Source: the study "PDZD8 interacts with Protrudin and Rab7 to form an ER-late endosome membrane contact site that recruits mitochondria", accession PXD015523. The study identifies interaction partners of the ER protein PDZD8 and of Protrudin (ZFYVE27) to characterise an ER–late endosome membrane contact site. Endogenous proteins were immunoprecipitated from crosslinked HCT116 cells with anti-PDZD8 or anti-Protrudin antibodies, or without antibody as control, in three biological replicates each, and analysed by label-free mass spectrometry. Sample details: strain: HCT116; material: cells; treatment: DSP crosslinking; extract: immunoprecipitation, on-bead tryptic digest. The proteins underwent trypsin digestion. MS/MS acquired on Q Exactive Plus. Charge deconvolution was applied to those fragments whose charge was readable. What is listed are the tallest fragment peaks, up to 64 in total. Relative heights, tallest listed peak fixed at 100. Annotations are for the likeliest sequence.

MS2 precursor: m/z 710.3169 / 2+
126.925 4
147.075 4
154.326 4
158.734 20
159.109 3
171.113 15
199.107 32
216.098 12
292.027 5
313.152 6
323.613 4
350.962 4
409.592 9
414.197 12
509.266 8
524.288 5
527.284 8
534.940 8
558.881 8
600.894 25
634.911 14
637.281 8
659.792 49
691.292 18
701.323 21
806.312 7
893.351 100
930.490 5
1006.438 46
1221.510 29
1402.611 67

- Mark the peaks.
  147.075 is y1; 171.113 is a2; 199.107 is b2; 216.098 is int SQ; 313.152 is int PSQ; 414.197 is b4; 509.266 is b5-H2O; 527.284 is b5; 637.281 is b11²⁺; 659.792 is y11²⁺; 691.292 is y5; 806.312 is y6; 893.351 is y7; 1006.438 is y8; 1221.510 is y10

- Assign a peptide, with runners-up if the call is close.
  TPSQLSDNNC[Carbamidomethyl]RQ
Match probability: 0.99